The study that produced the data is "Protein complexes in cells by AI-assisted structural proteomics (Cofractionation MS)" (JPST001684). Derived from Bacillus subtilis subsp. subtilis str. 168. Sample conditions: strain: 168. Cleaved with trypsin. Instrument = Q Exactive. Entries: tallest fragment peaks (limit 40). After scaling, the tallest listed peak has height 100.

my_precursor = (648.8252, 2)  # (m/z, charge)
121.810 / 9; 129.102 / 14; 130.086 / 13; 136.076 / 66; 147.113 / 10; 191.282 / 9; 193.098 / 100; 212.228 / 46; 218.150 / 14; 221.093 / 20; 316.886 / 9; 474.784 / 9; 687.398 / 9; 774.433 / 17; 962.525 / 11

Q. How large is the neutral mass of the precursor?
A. 1295.636 Da, calculated as (m/z − 1.00728) × 2.

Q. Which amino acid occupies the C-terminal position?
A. K (lysine).

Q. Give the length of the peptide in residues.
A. Peptide length = 12 residues.

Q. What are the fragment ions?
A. 147.113 = y1; 218.150 = y2; 687.398 = y6; 774.433 = y7; 962.525 = y9; 221.093 = b2; 129.102 = y1-H2O; 130.086 = y1-NH3; 193.098 = a2; 136.076 = imm Y

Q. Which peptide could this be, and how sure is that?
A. GYNSTSVQEIAK
Probability correct: 99%
Lower-ranked matches: n/a

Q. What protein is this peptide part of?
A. Uncharacterized HTH-type transcriptional regulator YuxN (yuxN, P40950), residues 20 to 31.